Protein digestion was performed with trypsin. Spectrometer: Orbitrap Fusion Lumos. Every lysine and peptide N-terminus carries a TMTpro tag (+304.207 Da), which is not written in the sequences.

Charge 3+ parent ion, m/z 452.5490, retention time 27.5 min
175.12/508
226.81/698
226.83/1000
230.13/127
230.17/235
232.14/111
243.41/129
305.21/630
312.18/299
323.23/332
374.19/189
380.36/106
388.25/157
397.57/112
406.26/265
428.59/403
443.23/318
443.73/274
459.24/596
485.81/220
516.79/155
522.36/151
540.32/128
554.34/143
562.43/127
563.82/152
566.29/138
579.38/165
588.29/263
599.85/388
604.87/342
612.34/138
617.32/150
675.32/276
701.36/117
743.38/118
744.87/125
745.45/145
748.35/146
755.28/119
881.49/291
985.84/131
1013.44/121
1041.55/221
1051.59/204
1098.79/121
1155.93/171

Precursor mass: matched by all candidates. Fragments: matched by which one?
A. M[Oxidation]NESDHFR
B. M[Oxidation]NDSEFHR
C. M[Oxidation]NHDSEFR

B, M[Oxidation]NDSEFHR.

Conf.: very high
Fragment ions: 175.12 [y1], 312.18 [y2], 459.24 [y3], 230.13 [y3^2], 588.29 [y4], 675.32 [y5], 566.29 [b2], 617.32 [b3-CH4SO], 305.21 [whole tag]